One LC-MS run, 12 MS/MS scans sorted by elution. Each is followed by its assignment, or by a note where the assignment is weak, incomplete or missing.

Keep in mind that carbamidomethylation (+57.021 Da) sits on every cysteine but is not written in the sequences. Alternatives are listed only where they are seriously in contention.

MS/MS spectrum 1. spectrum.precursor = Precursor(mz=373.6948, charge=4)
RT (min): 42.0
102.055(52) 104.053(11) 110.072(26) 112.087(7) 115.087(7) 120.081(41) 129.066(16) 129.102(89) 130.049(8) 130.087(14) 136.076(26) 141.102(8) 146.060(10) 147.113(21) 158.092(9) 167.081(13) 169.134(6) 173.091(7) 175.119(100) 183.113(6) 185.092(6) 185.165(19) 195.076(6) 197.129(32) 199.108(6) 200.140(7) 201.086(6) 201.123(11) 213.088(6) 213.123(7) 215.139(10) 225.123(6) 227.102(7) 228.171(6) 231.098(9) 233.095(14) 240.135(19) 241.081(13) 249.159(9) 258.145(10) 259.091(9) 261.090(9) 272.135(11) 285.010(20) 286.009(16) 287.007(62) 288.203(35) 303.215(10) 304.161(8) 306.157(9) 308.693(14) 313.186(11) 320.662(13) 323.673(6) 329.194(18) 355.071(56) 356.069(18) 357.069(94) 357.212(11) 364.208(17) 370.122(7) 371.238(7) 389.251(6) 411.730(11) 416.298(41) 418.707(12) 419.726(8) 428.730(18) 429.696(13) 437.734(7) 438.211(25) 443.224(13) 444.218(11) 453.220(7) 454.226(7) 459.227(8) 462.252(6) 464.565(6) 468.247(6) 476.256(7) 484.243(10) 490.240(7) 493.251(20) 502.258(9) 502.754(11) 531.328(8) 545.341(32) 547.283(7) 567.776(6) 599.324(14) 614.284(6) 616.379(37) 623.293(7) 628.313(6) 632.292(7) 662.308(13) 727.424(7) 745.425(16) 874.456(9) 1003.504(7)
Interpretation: VKEMEEEAEKIR as its M+1 isotope
Probability: 0.99
Order not shown by the fragments: none
What each peak is: 175.119 = y1, 288.203 = y2, 416.298 = y3, 545.341 = y4, 616.379 = y5, 308.693 = y5^2, 745.425 = y6, 874.456 = y7, 437.734 = y7^2, 1003.504 = y8, 502.258 = y8^2, 567.776 = y9^2, 632.292 = y10^2, 464.565 = y11^3, 228.171 = b2, 357.212 = b3, 158.092 = y1-NH3, 200.140 = y3-NH3^2, 364.208 = y6-H2O^2, 428.730 = y7-H2O^2, 493.251 = y8-H2O^2, 623.293 = y10-H2O^2, 102.055 = imm. E, 104.053 = imm. M, 112.087 = imm. R-NH3

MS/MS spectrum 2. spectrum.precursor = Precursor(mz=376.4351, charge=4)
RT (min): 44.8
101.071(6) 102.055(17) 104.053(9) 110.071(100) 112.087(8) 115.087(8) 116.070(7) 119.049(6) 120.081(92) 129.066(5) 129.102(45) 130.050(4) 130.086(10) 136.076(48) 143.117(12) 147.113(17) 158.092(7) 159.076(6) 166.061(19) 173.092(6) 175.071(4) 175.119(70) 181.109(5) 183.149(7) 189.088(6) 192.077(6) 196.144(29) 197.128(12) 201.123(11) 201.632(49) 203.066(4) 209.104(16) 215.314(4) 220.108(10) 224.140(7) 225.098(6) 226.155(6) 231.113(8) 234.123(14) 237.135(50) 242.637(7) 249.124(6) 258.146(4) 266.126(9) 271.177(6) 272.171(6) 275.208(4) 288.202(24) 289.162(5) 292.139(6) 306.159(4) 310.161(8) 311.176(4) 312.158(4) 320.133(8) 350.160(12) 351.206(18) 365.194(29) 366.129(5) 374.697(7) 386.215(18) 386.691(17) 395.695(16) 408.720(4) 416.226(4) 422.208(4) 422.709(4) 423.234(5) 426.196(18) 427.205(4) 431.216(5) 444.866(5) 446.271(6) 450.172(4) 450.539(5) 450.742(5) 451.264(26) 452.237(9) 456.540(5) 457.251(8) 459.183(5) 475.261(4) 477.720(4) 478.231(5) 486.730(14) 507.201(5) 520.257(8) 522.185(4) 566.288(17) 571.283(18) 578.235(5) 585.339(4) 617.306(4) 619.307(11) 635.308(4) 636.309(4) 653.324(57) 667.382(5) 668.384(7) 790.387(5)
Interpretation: VHQFEAHSDYIR as its M+1 isotope
Probability: 0.99
Order not shown by the fragments: V1-H2, F4-E5
What each peak is: 175.119 = y1, 288.202 = y2, 451.264 = y3, 566.288 = y4, 653.324 = y5, 790.387 = y6, 395.695 = y6^2, 431.216 = y7^2, 237.135 = b2, 365.194 = b3, 158.092 = y1-NH3, 271.177 = y2-NH3, 635.308 = y5-H2O, 386.691 = y6-H2O^2, 422.208 = y7-H2O^2, 486.730 = y8-H2O^2, 175.071 = SD-CO internal, 181.109 = AH-CO internal, 203.066 = SD internal, 209.104 = AH internal, 225.098 = HS internal, 266.126 = HQ internal, 366.129 = SDY internal, 101.071 = imm. Q, 102.055 = imm. E, 110.071 = imm. H, 112.087 = imm. R-NH3, 120.081 = imm. F, 136.076 = imm. Y, 422.709 = y7-H2O^2 isotope, 636.309 = y5-H2O isotope

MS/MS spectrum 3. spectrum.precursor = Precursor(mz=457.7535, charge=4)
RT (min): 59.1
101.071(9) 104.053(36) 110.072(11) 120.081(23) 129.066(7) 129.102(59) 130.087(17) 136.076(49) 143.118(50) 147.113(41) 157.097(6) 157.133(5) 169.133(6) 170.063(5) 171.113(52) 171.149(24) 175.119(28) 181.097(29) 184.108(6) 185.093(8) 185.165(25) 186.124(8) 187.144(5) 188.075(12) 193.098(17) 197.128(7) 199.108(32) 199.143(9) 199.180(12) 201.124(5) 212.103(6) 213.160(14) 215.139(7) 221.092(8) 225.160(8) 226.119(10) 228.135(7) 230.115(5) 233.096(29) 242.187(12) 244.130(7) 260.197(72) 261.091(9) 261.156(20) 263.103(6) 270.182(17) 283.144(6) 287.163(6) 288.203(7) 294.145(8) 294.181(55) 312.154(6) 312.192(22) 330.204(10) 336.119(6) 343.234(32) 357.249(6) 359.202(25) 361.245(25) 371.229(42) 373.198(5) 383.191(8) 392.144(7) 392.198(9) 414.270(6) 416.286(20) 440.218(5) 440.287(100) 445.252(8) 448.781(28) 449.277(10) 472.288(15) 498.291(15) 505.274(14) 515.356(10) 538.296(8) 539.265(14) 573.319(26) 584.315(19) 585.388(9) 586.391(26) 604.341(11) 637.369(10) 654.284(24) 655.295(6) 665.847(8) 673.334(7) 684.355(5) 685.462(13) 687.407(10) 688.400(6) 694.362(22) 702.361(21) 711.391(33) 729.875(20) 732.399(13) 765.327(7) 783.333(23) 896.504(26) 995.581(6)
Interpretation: VAVVAGYGDVGKGSAHALR as its M+1 isotope
Probability: 0.99
Order not shown by the fragments: V1-A2, G8-D9, G11-K12, G13-A17
What each peak is: 175.119 = y1, 288.203 = y2, 711.391 = y7, 896.504 = y9, 995.581 = y10, 498.291 = y10^2, 584.315 = y12^2, 665.847 = y13^2, 694.362 = y14^2, 729.875 = y15^2, 171.113 = b2, 270.182 = b3, 440.287 = b5, 143.118 = a2, 242.187 = a3, 228.135 = VAG internal, 336.119 = YGD internal, 110.072 = imm. H, 136.076 = imm. Y

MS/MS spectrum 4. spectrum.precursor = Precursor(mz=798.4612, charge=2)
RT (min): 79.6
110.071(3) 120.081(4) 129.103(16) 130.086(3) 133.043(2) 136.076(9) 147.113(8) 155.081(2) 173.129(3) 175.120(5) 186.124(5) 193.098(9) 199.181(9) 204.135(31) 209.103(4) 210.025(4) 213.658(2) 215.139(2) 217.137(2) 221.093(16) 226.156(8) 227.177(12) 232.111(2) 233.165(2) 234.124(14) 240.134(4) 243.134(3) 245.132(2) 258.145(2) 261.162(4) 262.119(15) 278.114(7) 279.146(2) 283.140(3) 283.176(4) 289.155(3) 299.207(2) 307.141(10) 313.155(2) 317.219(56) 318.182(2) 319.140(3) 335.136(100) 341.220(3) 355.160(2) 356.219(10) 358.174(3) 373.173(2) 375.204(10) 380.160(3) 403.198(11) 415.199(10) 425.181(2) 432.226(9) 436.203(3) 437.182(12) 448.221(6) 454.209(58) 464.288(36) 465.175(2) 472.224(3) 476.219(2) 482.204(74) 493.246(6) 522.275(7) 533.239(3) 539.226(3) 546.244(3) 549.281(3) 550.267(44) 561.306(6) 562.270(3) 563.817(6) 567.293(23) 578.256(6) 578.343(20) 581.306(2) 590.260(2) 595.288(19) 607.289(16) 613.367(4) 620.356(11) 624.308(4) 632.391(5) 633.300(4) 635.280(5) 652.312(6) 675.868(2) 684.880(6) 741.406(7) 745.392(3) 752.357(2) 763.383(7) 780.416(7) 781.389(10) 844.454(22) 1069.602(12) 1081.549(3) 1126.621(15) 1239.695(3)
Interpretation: LLELGPKPDIATTAR as its M+1 isotope
Probability: 0.65
What each peak is: 175.120 = y1, 844.454 = y8, 1069.602 = y10, 1126.621 = y11, 563.817 = y11^2, 1239.695 = y12, 620.356 = y12^2, 684.880 = y13^2, 227.177 = b2, 356.219 = b3, 675.868 = y13-H2O^2, 199.181 = a2

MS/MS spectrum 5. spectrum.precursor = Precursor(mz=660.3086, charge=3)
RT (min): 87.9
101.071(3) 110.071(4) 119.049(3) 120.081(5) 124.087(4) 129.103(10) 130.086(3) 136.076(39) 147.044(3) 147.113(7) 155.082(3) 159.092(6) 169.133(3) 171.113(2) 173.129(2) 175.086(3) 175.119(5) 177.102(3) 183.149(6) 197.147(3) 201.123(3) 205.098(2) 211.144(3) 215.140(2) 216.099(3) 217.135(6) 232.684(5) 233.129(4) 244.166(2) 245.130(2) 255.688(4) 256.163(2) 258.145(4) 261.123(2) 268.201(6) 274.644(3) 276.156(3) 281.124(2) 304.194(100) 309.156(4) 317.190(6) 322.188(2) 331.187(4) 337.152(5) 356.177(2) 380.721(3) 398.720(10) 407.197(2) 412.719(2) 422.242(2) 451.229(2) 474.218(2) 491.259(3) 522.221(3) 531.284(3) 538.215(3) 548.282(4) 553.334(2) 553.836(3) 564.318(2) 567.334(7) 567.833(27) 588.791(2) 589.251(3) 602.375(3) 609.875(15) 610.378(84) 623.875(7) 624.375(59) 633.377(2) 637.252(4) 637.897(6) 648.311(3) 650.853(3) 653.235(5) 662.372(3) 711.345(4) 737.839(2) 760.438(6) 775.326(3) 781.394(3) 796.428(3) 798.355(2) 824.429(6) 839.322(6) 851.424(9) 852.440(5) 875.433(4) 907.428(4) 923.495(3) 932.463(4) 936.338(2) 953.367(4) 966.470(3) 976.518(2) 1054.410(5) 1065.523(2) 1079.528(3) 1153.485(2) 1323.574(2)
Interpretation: YPIEHGIITDW(ox)DDMEK as its M+1 isotope
Probability: 0.50
Other possibilities: YPIEHGIITDWDDM(ox)EK as its M+1 isotope (prob. 0.15)
What each peak is under the best match: 147.113 = y1, 276.156 = y2, 407.197 = y3, 522.221 = y4, 637.252 = y5, 839.322 = y6, 261.123 = b2, 923.495 = b8, 129.103 = y1-H2O, 130.086 = y1-NH3, 258.145 = y2-H2O, 936.338 = y7-H2O, 233.129 = a2, 110.071 = imm. H, 136.076 = imm. Y, 159.092 = imm. W

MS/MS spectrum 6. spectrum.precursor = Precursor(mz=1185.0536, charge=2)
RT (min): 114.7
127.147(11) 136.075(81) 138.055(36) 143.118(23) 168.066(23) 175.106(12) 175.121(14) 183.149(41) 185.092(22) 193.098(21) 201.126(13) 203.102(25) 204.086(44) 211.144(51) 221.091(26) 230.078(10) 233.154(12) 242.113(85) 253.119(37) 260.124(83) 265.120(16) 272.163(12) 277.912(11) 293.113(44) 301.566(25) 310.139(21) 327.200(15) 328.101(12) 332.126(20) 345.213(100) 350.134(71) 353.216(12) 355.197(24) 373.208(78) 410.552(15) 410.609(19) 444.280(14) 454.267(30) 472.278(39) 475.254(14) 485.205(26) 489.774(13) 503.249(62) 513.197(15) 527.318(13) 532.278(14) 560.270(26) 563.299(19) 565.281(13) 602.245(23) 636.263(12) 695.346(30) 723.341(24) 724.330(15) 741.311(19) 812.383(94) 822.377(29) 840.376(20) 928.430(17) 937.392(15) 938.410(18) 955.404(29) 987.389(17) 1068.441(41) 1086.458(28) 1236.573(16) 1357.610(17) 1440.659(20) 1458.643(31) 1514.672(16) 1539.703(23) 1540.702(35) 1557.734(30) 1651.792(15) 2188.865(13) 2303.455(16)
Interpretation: TTGIVMDSGDGVSHTVPIYEGYA
Probability: 0.99
Order not shown by the fragments: M6-V12, S13-H14, P17-I18, Y19-E20, Y22-A23
What each peak is: 253.119 = y2, 310.139 = y3, 602.245 = y5, 812.383 = y7, 1236.573 = y11, 203.102 = b2, 260.124 = b3, 373.208 = b4, 472.278 = b5, 1357.610 = b14, 1458.643 = b15, 1557.734 = b16, 185.092 = b2-H2O, 242.113 = b3-H2O, 355.197 = b4-H2O, 454.267 = b5-H2O, 1440.659 = b15-H2O, 1539.703 = b16-H2O, 175.106 = a2, 345.213 = a4, 444.280 = a5, 230.078 = GDG internal, 272.163 = TGI internal, 332.126 = YEG-H2O internal, 350.134 = YEG internal, 503.249 = PIYE internal, 513.197 = YEGY internal, 560.270 = PIYEG internal, 136.075 = imm. Y, 1540.702 = b16-H2O isotope

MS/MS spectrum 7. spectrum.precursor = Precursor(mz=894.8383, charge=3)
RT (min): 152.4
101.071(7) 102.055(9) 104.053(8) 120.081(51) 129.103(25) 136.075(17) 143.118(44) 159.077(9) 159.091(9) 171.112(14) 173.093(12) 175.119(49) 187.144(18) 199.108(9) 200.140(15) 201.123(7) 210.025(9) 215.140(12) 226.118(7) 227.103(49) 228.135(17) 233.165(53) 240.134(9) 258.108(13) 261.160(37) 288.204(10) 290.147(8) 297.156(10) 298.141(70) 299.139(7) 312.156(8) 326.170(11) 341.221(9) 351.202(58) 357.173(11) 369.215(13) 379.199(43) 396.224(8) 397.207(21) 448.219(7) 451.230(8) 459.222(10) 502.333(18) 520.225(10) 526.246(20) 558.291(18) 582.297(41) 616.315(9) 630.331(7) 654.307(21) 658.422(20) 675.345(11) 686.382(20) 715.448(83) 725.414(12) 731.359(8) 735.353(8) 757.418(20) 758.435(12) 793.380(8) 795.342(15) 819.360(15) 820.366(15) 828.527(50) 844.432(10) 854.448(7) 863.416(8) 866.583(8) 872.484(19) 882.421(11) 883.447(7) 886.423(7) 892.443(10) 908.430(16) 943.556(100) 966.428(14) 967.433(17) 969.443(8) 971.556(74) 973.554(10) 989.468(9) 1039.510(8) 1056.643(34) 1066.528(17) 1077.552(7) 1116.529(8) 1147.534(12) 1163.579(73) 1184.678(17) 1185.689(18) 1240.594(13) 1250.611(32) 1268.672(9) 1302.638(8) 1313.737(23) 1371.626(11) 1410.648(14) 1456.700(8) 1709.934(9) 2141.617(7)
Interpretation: TIAKPDVFVPEAVEQIDIGGVTLLR as its M+2 isotope
Probability: 0.99
Order not shown by the fragments: T1-I2, A3-V7, P10-A12, G20-V21, T22-L23
What each peak is: 175.119 = y1, 288.204 = y2, 502.333 = y4, 658.422 = y6, 715.448 = y7, 828.527 = y8, 943.556 = y9, 1056.643 = y10, 1184.678 = y11, 1313.737 = y12, 1709.934 = y16, 215.140 = b2, 725.414 = b7, 872.484 = b8, 971.556 = b9, 1268.672 = b12, 187.144 = a2, 228.135 = IGG internal, 298.141 = PEA internal, 312.156 = PDV internal, 326.170 = VPE internal, 357.173 = VEQ internal, 397.207 = VPEA internal, 459.222 = PDVF internal, 526.246 = PEAVE internal, 558.291 = PDVFV internal, 654.307 = PEAVEQ internal, 101.071 = imm. Q, 102.055 = imm. E, 120.081 = imm. F, 1185.689 = y11 isotope

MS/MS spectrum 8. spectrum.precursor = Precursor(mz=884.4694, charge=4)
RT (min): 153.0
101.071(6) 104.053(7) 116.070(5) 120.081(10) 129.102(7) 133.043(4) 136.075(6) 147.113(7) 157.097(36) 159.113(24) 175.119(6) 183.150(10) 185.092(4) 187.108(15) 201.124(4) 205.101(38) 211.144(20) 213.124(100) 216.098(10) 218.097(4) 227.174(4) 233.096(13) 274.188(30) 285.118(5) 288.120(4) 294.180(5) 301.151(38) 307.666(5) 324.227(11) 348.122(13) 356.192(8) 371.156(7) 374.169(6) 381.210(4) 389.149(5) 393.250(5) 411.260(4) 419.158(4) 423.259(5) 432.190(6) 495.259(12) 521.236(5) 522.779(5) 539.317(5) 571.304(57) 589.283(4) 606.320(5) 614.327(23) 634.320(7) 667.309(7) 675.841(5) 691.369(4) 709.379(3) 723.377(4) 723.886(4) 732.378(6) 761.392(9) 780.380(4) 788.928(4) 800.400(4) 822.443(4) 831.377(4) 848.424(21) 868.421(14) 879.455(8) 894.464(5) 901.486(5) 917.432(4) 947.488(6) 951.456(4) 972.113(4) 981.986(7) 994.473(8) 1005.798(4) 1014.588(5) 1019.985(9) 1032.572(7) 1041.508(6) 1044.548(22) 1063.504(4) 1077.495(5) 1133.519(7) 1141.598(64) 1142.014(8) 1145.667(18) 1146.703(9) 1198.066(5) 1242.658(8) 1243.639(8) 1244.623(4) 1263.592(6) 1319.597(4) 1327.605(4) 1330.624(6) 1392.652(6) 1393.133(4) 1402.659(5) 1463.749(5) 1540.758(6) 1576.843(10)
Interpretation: SVNMPIIGGHSGVTIIP(ox)LISQCTPPVSFPQDVR as its M+2 isotope
Probability: 0.99
Order not shown by the fragments: S1-V2, P5-T14, P17-Q21, P29-D31
What each peak is: 175.119 = y1, 274.188 = y2, 614.327 = y5, 307.666 = y5^2, 761.392 = y6, 848.424 = y7, 947.488 = y8, 1044.548 = y9, 522.779 = y9^2, 1141.598 = y10, 571.304 = y10^2, 1242.658 = y11, 1402.659 = y12, 187.108 = b2, 301.151 = b3, 432.190 = b4, 675.841 = b14^2, 1463.749 = b15, 732.378 = b15^2, 1576.843 = b16, 788.928 = b16^2, 1133.519 = b12-NH3, 723.377 = b15-H2O^2, 723.886 = b15-NH3^2, 159.113 = a2, 879.455 = parent-H2O^4, 129.102 = GV-CO internal, 157.097 = GV internal, 183.150 = PI-CO internal, 201.124 = VT internal, 211.144 = PI internal, 216.098 = SQ internal, 227.174 = II internal, 294.180 = PPV internal, 324.227 = PII internal, 381.210 = PPVS internal, 101.071 = imm. Q, 104.053 = imm. M, 120.081 = imm. F, 133.043 = imm. C(cam)

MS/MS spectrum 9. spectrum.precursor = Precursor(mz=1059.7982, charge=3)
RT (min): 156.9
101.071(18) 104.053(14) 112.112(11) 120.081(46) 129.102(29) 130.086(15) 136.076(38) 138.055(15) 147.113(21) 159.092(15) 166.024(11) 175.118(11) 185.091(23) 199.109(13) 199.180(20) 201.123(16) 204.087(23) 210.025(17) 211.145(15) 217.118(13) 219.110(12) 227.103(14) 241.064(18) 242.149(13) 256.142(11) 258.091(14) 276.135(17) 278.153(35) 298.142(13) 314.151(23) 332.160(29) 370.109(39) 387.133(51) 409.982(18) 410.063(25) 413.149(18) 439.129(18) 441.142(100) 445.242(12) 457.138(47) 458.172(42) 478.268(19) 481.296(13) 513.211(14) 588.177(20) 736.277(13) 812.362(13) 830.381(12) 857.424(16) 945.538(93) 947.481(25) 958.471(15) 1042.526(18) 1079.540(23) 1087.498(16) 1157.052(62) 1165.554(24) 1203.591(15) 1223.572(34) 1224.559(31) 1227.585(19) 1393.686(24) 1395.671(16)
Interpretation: CPEAMFQPSFLGMESAGIHETTYNSIMK as its M+1 isotope
Probability: 0.30
Other possibilities: CPEAMFQPSFLGMESAGIHETTYN(deam)SIMK (prob. 0.30); CPEAMFQ(deam)PSFLGMESAGIHETTYNSIMK (prob. 0.25)
What each peak is under the best match: 147.113 = y1, 278.153 = y2, 478.268 = y4, 1223.572 = y10, 1393.686 = y12, 1157.052 = y21^2, 258.091 = b2, 387.133 = b3, 458.172 = b4, 736.277 = b6, 129.102 = y1-H2O, 130.086 = y1-NH3, 242.149 = AGI internal, 298.142 = PEA internal, 314.151 = PSF-H2O internal, 332.160 = PSF internal, 445.242 = PSFL internal, 101.071 = imm. Q, 104.053 = imm. M, 120.081 = imm. F, 136.076 = imm. Y

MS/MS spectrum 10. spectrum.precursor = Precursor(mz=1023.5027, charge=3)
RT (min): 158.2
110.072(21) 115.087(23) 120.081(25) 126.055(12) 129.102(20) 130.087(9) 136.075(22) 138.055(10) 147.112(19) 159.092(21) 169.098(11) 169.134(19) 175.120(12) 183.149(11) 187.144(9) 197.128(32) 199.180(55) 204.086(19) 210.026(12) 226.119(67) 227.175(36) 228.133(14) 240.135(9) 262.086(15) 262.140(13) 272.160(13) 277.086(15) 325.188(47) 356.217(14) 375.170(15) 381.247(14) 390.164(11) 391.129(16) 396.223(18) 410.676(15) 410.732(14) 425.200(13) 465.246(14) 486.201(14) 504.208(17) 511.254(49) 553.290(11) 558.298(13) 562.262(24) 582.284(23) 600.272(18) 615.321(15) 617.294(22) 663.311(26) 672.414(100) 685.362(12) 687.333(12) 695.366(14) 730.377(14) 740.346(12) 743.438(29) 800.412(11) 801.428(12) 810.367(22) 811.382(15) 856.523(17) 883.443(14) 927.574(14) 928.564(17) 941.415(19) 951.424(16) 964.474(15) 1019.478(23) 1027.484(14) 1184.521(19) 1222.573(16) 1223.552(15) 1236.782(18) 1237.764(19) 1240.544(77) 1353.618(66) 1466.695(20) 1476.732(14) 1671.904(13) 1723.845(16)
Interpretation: LLEM(ox)NLMSAPQVADAILGNQMFTHYDK as its M+2 isotope
Probability: 0.98
Order not shown by the fragments: M4-N5, M7-A9, P10-A15, G18-Q20
What each peak is: 147.112 = y1, 262.140 = y2, 425.200 = y3, 562.262 = y4, 663.311 = y5, 810.367 = y6, 941.415 = y7, 1240.544 = y10, 1353.618 = y11, 1466.695 = y12, 227.175 = b2, 356.217 = b3, 617.294 = b5, 730.377 = b6, 1019.478 = b9, 129.102 = y1-H2O, 130.087 = y1-NH3, 600.272 = b5-NH3, 199.180 = a2, 325.188 = PQV internal, 375.170 = M(ox)NL internal, 391.129 = EM(ox)N internal, 396.223 = APQV internal, 504.208 = LEM(ox)N internal, 582.284 = PQVADA internal, 110.072 = imm. H, 120.081 = imm. F, 136.075 = imm. Y

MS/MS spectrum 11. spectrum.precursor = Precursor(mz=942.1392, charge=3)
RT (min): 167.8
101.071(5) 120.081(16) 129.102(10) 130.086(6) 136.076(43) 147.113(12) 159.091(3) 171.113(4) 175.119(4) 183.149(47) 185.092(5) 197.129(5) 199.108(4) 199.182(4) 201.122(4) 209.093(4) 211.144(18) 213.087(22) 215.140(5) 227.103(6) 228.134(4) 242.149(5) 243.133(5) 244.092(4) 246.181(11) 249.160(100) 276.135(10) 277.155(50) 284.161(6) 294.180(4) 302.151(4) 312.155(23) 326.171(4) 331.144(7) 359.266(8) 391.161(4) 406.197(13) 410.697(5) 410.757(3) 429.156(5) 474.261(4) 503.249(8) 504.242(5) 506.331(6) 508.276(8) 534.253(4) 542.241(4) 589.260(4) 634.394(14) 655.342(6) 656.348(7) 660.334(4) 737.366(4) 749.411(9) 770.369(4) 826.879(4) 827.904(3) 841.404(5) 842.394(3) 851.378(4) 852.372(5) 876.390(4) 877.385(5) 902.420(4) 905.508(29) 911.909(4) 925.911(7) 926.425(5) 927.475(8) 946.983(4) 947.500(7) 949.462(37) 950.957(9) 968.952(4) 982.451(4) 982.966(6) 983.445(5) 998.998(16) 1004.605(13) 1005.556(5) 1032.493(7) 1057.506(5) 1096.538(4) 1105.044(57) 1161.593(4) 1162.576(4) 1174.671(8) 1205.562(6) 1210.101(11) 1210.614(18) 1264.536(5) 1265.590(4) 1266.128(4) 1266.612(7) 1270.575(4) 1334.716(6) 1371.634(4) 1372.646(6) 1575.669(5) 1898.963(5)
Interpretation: no peptide assigned

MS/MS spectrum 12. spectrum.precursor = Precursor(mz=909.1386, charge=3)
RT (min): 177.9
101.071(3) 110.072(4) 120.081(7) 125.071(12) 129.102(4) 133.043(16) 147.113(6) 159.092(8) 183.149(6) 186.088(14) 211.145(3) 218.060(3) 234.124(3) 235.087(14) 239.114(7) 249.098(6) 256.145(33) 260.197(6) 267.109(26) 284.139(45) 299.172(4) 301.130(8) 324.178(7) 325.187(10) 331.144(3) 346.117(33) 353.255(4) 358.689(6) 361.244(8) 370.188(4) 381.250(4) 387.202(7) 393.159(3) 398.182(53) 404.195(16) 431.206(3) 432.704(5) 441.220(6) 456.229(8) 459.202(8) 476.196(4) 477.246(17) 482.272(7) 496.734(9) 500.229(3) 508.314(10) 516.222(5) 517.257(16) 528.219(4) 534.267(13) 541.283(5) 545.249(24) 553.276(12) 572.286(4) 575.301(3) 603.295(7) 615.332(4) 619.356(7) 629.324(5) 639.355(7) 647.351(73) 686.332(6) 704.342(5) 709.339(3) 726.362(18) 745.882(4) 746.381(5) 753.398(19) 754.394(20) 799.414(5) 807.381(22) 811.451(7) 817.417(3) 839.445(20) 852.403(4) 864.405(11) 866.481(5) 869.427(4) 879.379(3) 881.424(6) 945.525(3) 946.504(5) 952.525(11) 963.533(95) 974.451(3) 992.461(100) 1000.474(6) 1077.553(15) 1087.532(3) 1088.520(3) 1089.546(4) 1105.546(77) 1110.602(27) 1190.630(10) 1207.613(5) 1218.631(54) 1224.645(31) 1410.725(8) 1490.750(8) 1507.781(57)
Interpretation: unknown

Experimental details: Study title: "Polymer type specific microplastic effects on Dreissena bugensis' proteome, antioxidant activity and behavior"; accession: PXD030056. The sample was obtained from Dreissena rostriformis bugensis. Experimental condition: material: digestive gland. The enzyme used for digestion was trypsin. Measured on Q Exactive HF-X.